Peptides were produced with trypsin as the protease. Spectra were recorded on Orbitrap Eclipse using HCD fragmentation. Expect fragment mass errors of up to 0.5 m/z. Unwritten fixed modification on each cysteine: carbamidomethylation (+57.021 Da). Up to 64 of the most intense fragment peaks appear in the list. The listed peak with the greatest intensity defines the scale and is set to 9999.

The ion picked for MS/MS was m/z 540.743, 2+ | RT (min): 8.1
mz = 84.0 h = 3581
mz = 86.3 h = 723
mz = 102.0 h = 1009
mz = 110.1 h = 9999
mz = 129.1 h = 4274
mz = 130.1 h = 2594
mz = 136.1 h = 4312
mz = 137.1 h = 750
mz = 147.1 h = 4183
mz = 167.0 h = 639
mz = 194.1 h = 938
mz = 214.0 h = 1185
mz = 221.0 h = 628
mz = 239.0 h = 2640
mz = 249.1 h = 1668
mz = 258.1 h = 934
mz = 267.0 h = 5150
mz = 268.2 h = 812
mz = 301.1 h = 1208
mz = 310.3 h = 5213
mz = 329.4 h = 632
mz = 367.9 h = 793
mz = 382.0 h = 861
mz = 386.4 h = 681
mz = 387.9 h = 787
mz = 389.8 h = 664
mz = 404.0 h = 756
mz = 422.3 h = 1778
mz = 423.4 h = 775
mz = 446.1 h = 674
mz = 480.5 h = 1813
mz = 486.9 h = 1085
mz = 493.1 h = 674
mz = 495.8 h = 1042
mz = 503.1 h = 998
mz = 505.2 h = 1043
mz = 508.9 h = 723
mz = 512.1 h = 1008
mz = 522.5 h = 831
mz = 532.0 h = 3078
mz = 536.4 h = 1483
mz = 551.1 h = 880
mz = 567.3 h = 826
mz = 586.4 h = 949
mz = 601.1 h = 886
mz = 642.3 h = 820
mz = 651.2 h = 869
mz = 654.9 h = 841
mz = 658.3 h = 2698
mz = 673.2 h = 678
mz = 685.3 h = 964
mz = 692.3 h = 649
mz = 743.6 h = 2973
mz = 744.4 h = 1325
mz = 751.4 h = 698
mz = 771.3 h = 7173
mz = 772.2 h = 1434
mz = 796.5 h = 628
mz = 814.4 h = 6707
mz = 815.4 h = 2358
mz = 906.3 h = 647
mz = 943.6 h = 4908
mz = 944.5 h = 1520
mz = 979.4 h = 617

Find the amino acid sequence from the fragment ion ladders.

The precursor sits at m/z 540.743 with charge 2+, so the neutral mass is 1079.471 Da.

y ions, from the C-terminus, starting at water plus a proton (19.018):
y1 147.1: +128.1 = K/Q
y2 310.3: +163.2 = Y
y4 480.5: +170.2 = a gap that could be A + V, or G + L/I
y5 567.3: +86.8 = S
y7 814.4: +247.1 = a gap that could be C(+57.02) + S
y8 943.6: +129.2 = E
Going from the last y ion to the whole peptide (MH+): 136.9 = H

b fragments, read from the N-terminus, starting with one proton (1.007):
b2 267.0: +266.0 = a gap that could be E + H
b ion 601.1: +334.1 = an open gap
b ion 658.3: +57.2 = G
b ion 771.3: +113.0 = L/I
Last b -> MH+ - H2O (whole peptide): 291.2 = a gap that could be C(+57.02) + M, or K/Q + Y

The steps fix HE[gap 247.1]SGLY(K/Q), where a mass stands for residues that they leave open. I and L are not distinguished.

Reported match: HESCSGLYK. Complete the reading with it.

Gap 247.1 -> SC[Carbamidomethyl] (247.063)
Total: 1079.471 Da calculated, 1079.471 Da from the precursor.

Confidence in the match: very high, 99%
Peaks accounted for: 147.1 is y1, 310.3 is y2, 480.5 is y4, 567.3 is y5, 814.4 is y7, 943.6 is y8, 267.0 is b2, 601.1 is b5, 301.1 is b5 2+, 658.3 is b6, 771.3 is b7, 129.1 is y1-H2O, 796.5 is y7-H2O, 249.1 is b2-H2O, 239.0 is a2, 906.3 is a8, 532.0 is parent-H2O 2+, 86.3 is immonium L/I, 136.1 is immonium Y, 772.2 is b7 iso1, 815.4 is y7 iso1, 944.5 is y8 iso1